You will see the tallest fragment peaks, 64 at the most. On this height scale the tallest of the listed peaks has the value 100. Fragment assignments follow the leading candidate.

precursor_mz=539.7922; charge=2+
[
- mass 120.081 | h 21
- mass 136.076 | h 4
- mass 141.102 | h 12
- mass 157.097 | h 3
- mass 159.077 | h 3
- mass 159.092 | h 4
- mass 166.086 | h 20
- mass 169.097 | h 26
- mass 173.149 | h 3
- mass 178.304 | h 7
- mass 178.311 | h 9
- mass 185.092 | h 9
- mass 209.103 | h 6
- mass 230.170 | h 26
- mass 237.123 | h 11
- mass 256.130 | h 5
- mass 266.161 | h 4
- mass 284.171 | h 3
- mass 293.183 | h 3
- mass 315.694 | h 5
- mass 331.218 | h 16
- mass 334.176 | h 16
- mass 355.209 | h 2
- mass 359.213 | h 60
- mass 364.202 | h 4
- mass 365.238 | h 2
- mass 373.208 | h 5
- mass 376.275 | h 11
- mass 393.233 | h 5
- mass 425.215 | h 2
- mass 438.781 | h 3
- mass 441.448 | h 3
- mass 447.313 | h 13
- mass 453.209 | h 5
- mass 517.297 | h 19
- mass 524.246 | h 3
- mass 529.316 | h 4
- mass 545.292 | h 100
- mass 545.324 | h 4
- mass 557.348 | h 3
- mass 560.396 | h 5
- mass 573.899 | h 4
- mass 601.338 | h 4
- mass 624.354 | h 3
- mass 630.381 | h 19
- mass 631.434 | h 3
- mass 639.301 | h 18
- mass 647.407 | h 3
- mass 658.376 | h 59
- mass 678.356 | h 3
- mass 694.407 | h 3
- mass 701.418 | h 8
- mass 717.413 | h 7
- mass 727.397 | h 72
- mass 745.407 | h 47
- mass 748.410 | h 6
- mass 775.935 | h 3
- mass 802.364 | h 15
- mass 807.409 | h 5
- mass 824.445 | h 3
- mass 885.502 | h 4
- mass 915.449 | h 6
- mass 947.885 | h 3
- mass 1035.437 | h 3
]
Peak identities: 166.09 (y(1) +F); 237.12 (y(2) +A); 334.18 (y(3) +P); 359.21 (b(1) +[+229.1629]-E); 545.29 (b(2) +W); 658.38 (b(3) +I); 745.41 (b(4) +S); 727.40 (b(4)-H2O); 824.45 (b(5)-H2O); 331.22 (a(1)); 517.30 (a(2)); 630.38 (a(3)); 717.41 (a(4)); 141.10 (PA-CO internal); 157.10 (SP-CO internal); 169.10 (PA internal); 185.09 (SP internal); 256.13 (SPA internal); 120.08 (imm F); 159.09 (imm W); 230.17 (tag ion)
Rank 1: [+229.1629]-EWISPAF
Confidence: very strong
Other contenders: nothing close
Modifications: a TMT 6/10/11-plex tag on the N-terminus; Elemental formula: C50[13C]4H76N9[15N]O13; Calculated monoisotopic mass: 1077.5698 Da; Explained intensity: 73%; Bonds covered: 6 of 6; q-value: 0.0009; Precursor neutral mass: 1077.570 Da; Specificity: one end was not made by the enzyme

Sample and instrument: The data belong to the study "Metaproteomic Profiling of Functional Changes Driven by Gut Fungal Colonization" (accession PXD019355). Sampled organism(s): Mus musculus. The sample: material: jejunal tissue. Peptides were produced with trypsin as the protease. Run on Orbitrap Fusion Lumos, fragmented with HCD.